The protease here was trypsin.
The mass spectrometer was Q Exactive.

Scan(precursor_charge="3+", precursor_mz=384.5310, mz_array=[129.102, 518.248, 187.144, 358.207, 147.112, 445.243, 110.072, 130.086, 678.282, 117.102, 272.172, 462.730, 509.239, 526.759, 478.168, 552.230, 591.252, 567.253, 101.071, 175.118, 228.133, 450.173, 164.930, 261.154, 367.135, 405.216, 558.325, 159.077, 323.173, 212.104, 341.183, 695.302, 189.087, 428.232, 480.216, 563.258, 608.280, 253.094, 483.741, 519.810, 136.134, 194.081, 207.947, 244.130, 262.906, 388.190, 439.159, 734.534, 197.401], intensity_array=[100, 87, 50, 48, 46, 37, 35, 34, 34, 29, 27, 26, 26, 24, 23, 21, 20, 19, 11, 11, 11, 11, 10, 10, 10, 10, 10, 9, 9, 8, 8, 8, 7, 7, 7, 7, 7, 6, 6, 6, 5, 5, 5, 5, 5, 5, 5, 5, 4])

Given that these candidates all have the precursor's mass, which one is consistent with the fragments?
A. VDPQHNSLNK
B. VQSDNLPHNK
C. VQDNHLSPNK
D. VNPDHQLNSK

Choose C, VQDNHLSPNK. Count of matched b and y ions: 3 for A, 5 for B, 9 for C and 3 for D.

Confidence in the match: confident, 99%
Labelled peaks:
ion	m/z
y1+	147.11
y2+	261.15
y3+	358.21
y4+	445.24
y5+	558.33
y7++	405.22
y8++	462.73
y9++	526.76
b2+	228.13
y1-H2O+	129.10
y1-NH3+	130.09
y2-NH3+	244.13
y3-NH3+	341.18
y9-NH3++	518.25
internal-PN	212.10
internal-DNH	367.14
internal-DNHL	480.22
immonium Q	101.07
immonium H	110.07